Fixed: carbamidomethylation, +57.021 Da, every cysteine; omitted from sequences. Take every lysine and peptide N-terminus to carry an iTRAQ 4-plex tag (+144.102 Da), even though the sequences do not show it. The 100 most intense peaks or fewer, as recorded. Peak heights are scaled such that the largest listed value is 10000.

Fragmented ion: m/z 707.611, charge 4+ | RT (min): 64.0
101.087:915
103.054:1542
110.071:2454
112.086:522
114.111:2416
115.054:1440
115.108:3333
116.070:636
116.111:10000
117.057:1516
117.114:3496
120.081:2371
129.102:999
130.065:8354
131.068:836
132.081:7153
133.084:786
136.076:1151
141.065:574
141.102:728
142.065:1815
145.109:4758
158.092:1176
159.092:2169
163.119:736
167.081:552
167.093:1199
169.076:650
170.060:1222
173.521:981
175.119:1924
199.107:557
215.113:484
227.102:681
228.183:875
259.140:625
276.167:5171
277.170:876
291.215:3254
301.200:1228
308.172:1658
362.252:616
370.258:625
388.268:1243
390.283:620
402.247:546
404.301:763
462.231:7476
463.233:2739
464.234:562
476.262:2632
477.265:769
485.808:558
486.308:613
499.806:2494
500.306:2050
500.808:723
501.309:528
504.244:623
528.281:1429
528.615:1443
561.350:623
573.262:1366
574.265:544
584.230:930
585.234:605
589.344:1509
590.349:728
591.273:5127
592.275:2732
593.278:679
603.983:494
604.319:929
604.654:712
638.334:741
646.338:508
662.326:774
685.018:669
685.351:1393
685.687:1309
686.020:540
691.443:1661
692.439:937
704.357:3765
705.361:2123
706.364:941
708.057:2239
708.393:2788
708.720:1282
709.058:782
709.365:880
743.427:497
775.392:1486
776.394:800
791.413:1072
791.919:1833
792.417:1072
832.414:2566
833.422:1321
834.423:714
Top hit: YPALHKPENQDIDWGALEGETR
Confidence in the match: 99%
Modified residues: only the fixed ones
Monoisotopic mass: 2826.4180 Da
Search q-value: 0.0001
Neutral mass: 2826.415 Da
Order taken from the database: P2-A3, H5-K6, P7-D11, I12-D13, G19-E20
Annotated peaks: y1 at 175.119; y2 at 276.167; y4 at 462.231; y5 at 591.273; y6 at 704.357; y7 at 775.392; y8 at 832.414; b1 at 308.172; b3 at 476.262; b4 at 589.344; b6²⁺ at 499.806; b11²⁺ at 791.413; b13³⁺ at 603.983; b15³⁺ at 685.018; y1-NH3 at 158.092; y2-NH3 at 259.140; y5-H2O at 573.262; a4 at 561.350; int PE-CO at 199.107; int PE at 227.102; int KP at 370.258; int PENQD at 584.230; immonium H at 110.071; immonium R-NH3 at 112.086; immonium Y at 136.076; immonium W at 159.092; whole tag at 145.109; reporter at 114.111; reporter at 115.108; reporter at 116.111; reporter at 117.114; y2 M+1 at 277.170; y4 M+1 at 463.233; y4 M+2 at 464.234; b3 M+1 at 477.265; b6²⁺ M+1 at 500.306; b6²⁺ M+2 at 500.808; b6²⁺ M+3 at 501.309; y5-H2O M+1 at 574.265; int PENQD M+1 at 585.234; b4 M+1 at 590.349; y5 M+1 at 592.275; y5 M+2 at 593.278; b13³⁺ M+1 at 604.319; b13³⁺ M+2 at 604.654; b15³⁺ M+1 at 685.351; b15³⁺ M+2 at 685.687; b15³⁺ M+3 at 686.020; y6 M+1 at 705.361; y6 M+2 at 706.364; y7 M+1 at 776.394; b11²⁺ M+1 at 791.919; b11²⁺ M+2 at 792.417; y8 M+1 at 833.422; y8 M+2 at 834.423

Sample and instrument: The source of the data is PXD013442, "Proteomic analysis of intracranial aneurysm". Species: Homo sapiens. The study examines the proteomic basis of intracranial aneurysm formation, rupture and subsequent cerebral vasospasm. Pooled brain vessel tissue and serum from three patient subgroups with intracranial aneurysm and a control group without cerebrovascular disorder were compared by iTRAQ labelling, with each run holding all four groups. Conditions of this sample: material: brain vessel tissue; groups in itraq mix: control and three intracranial aneurysm subgroups (pooled). Digestion of the proteins employed trypsin. Peptides were fragmented with HCD and the spectra were recorded on LTQ Orbitrap.